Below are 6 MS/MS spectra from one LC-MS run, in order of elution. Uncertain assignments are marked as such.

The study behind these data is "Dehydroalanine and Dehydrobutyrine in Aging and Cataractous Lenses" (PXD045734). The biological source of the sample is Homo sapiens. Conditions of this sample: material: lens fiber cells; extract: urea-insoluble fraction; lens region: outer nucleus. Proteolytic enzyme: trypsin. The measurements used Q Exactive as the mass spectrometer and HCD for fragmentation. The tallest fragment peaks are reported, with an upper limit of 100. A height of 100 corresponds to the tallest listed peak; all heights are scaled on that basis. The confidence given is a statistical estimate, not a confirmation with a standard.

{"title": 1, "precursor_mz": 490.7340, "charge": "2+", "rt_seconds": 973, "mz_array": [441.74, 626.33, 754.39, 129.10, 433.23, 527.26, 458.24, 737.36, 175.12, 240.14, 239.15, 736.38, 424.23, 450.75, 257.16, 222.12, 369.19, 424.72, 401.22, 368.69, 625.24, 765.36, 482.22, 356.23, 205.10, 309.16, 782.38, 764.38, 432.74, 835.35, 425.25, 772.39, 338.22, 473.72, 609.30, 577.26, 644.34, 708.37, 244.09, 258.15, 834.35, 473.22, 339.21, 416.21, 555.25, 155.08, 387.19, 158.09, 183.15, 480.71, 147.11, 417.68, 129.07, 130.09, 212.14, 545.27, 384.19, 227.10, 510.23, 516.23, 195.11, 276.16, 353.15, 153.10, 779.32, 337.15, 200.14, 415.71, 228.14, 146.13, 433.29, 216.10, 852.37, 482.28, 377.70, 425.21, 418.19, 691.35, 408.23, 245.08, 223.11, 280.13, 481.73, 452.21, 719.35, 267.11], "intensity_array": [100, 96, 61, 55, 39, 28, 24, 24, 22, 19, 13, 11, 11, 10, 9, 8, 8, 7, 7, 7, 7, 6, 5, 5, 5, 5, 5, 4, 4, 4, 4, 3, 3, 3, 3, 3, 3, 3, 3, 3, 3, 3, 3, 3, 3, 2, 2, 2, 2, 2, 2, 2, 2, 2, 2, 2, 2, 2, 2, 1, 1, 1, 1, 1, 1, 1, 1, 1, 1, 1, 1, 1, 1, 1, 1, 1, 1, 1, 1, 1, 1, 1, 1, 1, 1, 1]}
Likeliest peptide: KQVS[+79.9663]GPER [0.99]
PTMs: phosphorylation on S4 | Chemical formula: C37H66N13O16P | Precursor mass error: +4.7 ppm | Intensity explained: 60% | Measured neutral mass: 979.453 Da
Peak assignments: int(GP) at 155.08 | y(1)-NH3 at 158.09 | y(1) at 175.12 | int(QV-CO) at 200.14 | int(PE) at 227.10 | int(QV) at 228.14 | b(2)-H2O at 239.15 | b(2)-NH3 at 240.14 | b(2) at 257.16 | b(3)-H2O at 338.22 | b(3)-NH3 at 339.21 | b(3) at 356.23 | y(7)-H3PO4^2 at 377.70 | y(3)-NH3 at 384.19 | y(3) at 401.22 | y(7)-H2O^2 at 417.68 | b(4)-H3PO4 at 425.25 | precursor-H3PO4^2 at 441.74 | y(4) at 458.24 | precursor-H2O^2 at 481.73 | precursor-NH3^2 at 482.22 | y(5)-H3PO4 at 527.26 | y(5) at 625.24 | y(6)-H3PO4 at 626.33 | b(7)-H3PO4 at 708.37 | y(7)-H3PO4 at 754.39 | y(7)-H2O at 834.35 | y(7) at 852.37

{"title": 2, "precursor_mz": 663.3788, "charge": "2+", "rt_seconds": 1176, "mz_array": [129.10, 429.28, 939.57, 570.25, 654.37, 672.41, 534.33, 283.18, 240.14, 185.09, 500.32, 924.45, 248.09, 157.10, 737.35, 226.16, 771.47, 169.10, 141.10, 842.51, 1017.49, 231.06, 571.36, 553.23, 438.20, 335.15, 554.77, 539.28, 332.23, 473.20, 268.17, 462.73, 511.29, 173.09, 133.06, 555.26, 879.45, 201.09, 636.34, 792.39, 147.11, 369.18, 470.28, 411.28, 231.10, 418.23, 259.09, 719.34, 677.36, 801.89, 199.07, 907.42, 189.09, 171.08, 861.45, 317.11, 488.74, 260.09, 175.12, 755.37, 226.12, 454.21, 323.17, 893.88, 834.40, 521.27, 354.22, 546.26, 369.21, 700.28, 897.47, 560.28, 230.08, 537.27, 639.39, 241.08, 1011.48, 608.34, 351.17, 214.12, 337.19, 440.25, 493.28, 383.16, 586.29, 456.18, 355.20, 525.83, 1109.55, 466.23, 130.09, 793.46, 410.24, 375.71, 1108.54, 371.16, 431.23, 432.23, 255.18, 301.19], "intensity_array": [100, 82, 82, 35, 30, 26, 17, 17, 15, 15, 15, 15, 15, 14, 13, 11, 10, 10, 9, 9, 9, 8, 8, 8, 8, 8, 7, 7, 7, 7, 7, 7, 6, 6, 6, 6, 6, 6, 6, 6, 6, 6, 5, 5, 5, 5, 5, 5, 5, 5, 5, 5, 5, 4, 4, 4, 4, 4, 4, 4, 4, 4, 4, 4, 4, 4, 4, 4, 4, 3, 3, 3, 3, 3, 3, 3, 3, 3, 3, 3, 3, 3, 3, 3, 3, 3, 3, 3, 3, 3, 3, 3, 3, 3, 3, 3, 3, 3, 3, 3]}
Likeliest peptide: EEKPAVTAAPK[+57.0215]K [0.90]
PTMs: carbamidomethylation on K11 | Chemical formula: C58H100N16O19 | Precursor mass error: +6.0 ppm | Intensity explained: 54% | Measured neutral mass: 1324.743 Da
Peak assignments: y(1)-H2O at 129.10 | y(1)-NH3 at 130.09 | y(1) at 147.11 | a(2) at 231.10 | int(AAP) at 240.14 | b(2)-H2O at 241.08 | b(2) at 259.09 | int(PAV) at 268.17 | y(2) at 332.23 | int(EKP-H2O) at 337.19 | int(APK[+57.0215]) at 354.22 | int(EKP) at 355.20 | b(3)-H2O at 369.18 | int(PAVT) at 369.21 | y(3) at 429.28 | int(PAVTA) at 440.25 | b(4)-H2O at 466.23 | y(9)^2 at 470.28 | y(4) at 500.32 | int(PAVTAA) at 511.29 | y(10)^2 at 534.33 | b(5)-H2O at 537.27 | y(5) at 571.36 | b(6)-H2O at 636.34 | precursor-H2O^2 at 654.37 | y(6) at 672.41 | y(7) at 771.47 | y(8) at 842.51 | b(9)-H2O at 879.45 | b(9) at 897.47 | y(9) at 939.57

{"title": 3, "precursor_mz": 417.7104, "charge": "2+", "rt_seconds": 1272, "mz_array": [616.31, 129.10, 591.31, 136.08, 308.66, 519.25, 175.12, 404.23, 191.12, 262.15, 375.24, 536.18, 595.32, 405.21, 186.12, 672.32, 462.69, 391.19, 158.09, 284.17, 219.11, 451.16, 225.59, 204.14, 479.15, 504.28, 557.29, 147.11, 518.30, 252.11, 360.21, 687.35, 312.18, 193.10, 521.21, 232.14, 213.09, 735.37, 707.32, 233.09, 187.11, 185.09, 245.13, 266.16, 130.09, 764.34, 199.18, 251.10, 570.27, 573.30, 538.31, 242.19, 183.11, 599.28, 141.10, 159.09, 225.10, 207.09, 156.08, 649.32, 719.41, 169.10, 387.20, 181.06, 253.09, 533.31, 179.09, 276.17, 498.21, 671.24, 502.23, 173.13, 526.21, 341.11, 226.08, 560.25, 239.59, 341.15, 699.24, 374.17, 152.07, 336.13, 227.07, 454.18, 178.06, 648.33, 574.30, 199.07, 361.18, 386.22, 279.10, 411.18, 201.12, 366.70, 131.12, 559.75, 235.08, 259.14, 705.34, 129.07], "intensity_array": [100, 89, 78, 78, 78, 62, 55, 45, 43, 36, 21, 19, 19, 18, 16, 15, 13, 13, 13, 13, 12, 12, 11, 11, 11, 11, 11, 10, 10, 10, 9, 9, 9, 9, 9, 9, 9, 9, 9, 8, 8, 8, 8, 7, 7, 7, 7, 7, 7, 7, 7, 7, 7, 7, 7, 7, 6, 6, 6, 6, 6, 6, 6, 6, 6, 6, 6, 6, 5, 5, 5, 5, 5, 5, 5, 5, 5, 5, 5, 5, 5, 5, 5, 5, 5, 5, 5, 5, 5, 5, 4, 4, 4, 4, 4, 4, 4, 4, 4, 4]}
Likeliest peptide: FAPN[+0.9840]QTR [0.80]; FAPNQ[+0.9840]TR [0.15]
Positional isomers that this scan does not fully resolve.
Measured neutral mass: 833.406 Da
Peak assignments for the leading candidate: y(1)-NH3 at 158.09 | y(1) at 175.12 | a(2) at 191.12 | b(2) at 219.11 | y(2)-NH3 at 259.14 | y(2) at 276.17 | y(5)^2 at 308.66 | int(PN[+0.9840]Q) at 341.15 | y(3)-H2O at 386.22 | y(3)-NH3 at 387.20 | y(3) at 404.23 | y(4)-NH3 at 502.23 | y(4) at 519.25 | y(5)-NH3 at 599.28 | y(5) at 616.31 | y(6) at 687.35

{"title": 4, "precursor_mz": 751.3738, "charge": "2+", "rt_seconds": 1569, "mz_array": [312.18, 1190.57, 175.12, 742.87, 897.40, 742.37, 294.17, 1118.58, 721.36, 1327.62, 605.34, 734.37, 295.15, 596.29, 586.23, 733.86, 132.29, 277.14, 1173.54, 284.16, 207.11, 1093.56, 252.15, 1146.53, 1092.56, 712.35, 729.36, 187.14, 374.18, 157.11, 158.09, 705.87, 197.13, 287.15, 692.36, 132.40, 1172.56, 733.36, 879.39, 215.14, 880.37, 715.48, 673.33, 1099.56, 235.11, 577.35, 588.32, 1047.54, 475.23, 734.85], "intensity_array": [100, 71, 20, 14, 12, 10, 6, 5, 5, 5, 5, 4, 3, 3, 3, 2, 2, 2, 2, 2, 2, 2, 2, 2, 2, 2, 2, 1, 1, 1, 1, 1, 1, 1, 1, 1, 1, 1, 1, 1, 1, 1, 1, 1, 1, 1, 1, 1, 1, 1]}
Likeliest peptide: LTSFRPAAC[+57.0215]AN[+0.9840]HR [0.85]
PTMs: carbamidomethylation on C9 and deamidation on N11 | Chemical formula: C63H100N22O19S | Precursor mass error: +5.0 ppm | Intensity explained: 84% | Measured neutral mass: 1500.733 Da
Peak assignments: y(1)-H2O at 157.11 | y(1)-NH3 at 158.09 | y(1) at 175.12 | a(2) at 187.14 | b(2)-H2O at 197.13 | int(SF-CO) at 207.11 | b(2) at 215.14 | int(SF) at 235.11 | b(3)-H2O at 284.16 | y(2)-H2O at 294.17 | y(2)-NH3 at 295.15 | y(2) at 312.18 | a(5) at 577.35 | int(PAAC[+57.0215]AN[+0.9840]) at 586.23 | b(5)-NH3 at 588.32 | b(5) at 605.34 | precursor-H2O^2 at 742.37 | precursor-NH3^2 at 742.87 | y(8)-NH3 at 880.37 | y(8) at 897.40 | b(11)-H2O at 1172.56 | b(11)-NH3 at 1173.54 | b(11) at 1190.57 | b(12) at 1327.62

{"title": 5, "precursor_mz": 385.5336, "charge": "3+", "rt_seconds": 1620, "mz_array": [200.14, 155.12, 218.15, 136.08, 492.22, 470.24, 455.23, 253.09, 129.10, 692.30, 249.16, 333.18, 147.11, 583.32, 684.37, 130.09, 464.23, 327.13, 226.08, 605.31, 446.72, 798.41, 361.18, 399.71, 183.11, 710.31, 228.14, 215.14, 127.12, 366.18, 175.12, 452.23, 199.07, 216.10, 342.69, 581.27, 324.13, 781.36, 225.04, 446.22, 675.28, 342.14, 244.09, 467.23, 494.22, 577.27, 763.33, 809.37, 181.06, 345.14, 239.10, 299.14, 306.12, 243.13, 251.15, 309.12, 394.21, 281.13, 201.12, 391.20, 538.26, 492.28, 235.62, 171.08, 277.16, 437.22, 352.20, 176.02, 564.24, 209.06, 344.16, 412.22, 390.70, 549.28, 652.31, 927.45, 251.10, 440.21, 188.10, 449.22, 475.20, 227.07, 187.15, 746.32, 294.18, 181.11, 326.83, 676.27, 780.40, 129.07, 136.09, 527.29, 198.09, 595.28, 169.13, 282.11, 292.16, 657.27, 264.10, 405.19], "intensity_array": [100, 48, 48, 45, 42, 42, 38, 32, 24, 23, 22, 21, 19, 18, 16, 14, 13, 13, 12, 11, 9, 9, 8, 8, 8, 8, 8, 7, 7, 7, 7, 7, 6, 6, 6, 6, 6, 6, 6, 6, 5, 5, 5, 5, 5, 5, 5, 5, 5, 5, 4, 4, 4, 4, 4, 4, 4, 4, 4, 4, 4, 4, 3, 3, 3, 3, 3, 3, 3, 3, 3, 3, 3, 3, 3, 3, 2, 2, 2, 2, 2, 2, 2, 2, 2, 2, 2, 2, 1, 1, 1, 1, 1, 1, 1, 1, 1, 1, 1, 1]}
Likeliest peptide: [+57.0215]-GLENTLHDAK [0.65]
Measured neutral mass: 1153.579 Da
Peak assignments: y(1)-H2O at 129.10 | y(1)-NH3 at 130.09 | y(1) at 147.11 | int(TL-CO) at 187.15 | int(NT-CO) at 188.10 | int(NT-H2O) at 198.09 | a(2) at 200.14 | y(2)-NH3 at 201.12 | int(TL) at 215.14 | int(NT) at 216.10 | y(2) at 218.15 | b(2) at 228.14 | y(4)^2 at 235.62 | int(LE) at 243.13 | int(LH) at 251.15 | int(HD) at 253.09 | y(5)^2 at 292.16 | int(HDA) at 324.13 | int(ENT-H2O) at 327.13 | y(3) at 333.18 | y(6)^2 at 342.69 | int(ENT) at 345.14 | int(TLH) at 352.20 | int(LHD) at 366.18 | y(7)-H2O^2 at 390.70 | y(7)-NH3^2 at 391.20 | y(7)^2 at 399.71 | int(LHDA) at 437.22 | y(4)-H2O at 452.23 | y(8)-H2O^2 at 455.23 | y(8)^2 at 464.23 | int(TLHD) at 467.23 | y(4) at 470.24 | y(5) at 583.32 | y(6) at 684.37 | y(7)-H2O at 780.40 | y(7) at 798.41 | y(8) at 927.45

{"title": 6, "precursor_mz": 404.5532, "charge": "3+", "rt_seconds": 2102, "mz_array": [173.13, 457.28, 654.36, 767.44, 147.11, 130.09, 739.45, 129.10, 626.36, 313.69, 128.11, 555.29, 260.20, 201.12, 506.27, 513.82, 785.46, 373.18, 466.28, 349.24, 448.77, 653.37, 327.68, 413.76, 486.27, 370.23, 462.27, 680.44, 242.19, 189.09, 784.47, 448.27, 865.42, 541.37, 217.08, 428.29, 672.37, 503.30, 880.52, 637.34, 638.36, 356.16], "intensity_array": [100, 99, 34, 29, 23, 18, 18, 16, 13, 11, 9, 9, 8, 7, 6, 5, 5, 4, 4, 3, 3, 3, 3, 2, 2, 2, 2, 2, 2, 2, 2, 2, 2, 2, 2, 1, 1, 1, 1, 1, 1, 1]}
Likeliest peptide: SISERLS[+79.9663]VLK [0.90]
PTMs: phosphorylation on S7 | Chemical formula: C49H91N14O19P | Precursor mass error: +4.5 ppm | Intensity explained: 68% | Measured neutral mass: 1210.638 Da
Peak assignments: y(1)-H2O at 129.10 | y(1)-NH3 at 130.09 | y(1) at 147.11 | a(2) at 173.13 | int(SE-CO) at 189.09 | b(2) at 201.12 | int(SE) at 217.08 | y(2)-H2O at 242.19 | y(2) at 260.20 | y(6)-H3PO4^2 at 349.24 | int(SER) at 373.18 | y(7)-H3PO4^2 at 413.76 | y(4)-H3PO4 at 428.29 | y(8)-H3PO4^2 at 457.28 | int(ISER) at 486.27 | y(8)^2 at 506.27 | y(9)-H3PO4^2 at 513.82 | y(5)-H3PO4 at 541.37 | b(5)-H2O at 555.29